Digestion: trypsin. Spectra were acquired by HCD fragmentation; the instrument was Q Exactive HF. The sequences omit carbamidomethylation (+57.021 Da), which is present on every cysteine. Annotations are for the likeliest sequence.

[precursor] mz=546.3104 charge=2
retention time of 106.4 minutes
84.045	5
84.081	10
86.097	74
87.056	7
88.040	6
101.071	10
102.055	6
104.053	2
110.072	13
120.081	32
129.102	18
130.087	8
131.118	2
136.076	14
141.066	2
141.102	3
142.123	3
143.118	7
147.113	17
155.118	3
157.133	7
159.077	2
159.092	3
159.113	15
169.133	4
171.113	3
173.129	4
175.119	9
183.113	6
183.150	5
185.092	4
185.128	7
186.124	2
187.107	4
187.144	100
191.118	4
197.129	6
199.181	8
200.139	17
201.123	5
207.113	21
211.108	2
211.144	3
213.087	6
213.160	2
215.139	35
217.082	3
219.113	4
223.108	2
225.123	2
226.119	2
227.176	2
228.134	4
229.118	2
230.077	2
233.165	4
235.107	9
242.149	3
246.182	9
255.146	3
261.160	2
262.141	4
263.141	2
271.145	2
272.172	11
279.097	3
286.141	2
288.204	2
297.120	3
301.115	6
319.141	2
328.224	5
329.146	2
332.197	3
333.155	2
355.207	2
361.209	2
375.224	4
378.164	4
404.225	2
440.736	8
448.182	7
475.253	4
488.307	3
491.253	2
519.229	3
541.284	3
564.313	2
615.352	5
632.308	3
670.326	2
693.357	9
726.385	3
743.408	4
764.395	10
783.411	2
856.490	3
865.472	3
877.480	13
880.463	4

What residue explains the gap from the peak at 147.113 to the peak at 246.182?
Here the gap is 99.069, a match for valine (V) with its residue mass of 99.068.

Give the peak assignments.
84.081: K-NH3 immonium | 86.097: L/I immonium | 87.056: N immonium | 88.040: D immonium | 120.081: F immonium | 129.102: y1-H2O | 130.087: y1-NH3 | 147.113: y1 | 157.133: int LA-CO | 185.128: int LA | 187.144: a2 | 191.118: int AF-CO | 197.129: b2-H2O | 199.181: int IL-CO | 215.139: b2 | 219.113: int AF | 227.176: int IL | 230.077: int ND | 246.182: y2 | 301.115: int AND | 328.224: b3 | 329.146: int NDV | 332.197: int LAF | 333.155: int FAN | 361.209: y3 | 448.182: int FAND | 475.253: y4 | 693.357: y6 | 764.395: y7 | 877.480: y8

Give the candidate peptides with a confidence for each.
TILAFANDVK
Certainty: 99%

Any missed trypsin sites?
No missed sites.

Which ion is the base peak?
That peak, m/z 187.144, is a2: the first 2 residues (TI), charge 1+, minus CO.

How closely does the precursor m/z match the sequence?
The expected m/z is 546.3084, making the error +3.6 ppm.

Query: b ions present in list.
b2 and b3.